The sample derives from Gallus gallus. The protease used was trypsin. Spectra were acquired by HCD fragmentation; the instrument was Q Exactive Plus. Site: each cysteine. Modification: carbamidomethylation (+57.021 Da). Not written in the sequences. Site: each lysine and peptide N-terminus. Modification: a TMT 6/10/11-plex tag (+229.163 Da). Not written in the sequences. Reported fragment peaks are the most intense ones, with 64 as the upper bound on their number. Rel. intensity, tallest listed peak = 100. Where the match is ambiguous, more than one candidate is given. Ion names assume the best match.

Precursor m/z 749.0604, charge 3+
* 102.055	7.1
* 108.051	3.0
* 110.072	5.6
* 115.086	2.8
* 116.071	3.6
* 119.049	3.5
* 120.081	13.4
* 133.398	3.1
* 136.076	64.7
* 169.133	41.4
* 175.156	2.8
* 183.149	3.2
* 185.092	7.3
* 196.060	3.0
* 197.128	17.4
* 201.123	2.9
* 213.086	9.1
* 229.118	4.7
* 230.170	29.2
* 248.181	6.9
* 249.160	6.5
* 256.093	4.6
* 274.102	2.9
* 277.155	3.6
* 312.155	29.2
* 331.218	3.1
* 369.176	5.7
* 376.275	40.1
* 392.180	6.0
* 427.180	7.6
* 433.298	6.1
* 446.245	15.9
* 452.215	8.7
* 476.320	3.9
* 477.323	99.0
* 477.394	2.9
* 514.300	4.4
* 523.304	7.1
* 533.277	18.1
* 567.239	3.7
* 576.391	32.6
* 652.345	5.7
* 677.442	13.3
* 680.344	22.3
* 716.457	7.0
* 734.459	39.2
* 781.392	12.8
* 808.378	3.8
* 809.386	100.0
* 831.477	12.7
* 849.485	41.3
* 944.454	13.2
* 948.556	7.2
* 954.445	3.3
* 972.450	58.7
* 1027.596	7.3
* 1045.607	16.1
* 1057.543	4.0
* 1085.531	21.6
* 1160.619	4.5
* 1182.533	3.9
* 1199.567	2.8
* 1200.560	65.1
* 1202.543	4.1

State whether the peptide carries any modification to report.
No, nothing to report.

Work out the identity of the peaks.
376.275 y1 +K, 477.323 y2 +T, 576.391 y3 +V, 677.442 y4 +T, 734.459 y5 +G, 849.485 y6 +D, 948.556 y7 +V, 1045.607 y8 +P, 523.304 y8(2+), 331.218 b1 +T, 446.245 b2 +D, 533.277 b3 +S, 680.344 b4 +F, 809.386 b5 +E, 972.450 b6 +Y, 1085.531 b7 +I, 1200.560 b8 +D, 831.477 y6-H2O, 1027.596 y8-H2O, 514.300 y8-H2O(2+), 954.445 b6-H2O, 652.345 a4, 781.392 a5, 944.454 a6, 1057.543 a7, 169.133 internal PV-CO, 185.092 internal DP-CO, 197.128 internal PV, 201.123 internal TV, 213.086 internal DP, 229.118 internal ID, 249.160 internal YI-CO, 256.093 internal DGT-H2O, 274.102 internal DGT, 277.155 internal YI, 312.155 internal DPV, 369.176 internal PVDG, 392.180 internal YID, 427.180 internal DPVD, 102.055 immonium E, 120.081 immonium F, 136.076 immonium Y, 230.170 tag ion

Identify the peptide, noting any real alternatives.
TDSFEYIDPVDGTVTK (0.99)

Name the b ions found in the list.
b1, b2, b3, b4, b5, b6, b7 and b8.

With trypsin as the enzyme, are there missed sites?
The peptide contains none.

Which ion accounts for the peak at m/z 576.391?
m/z 576.391 corresponds to y3, i.e. the last 3 residues (VTK), charge 1+.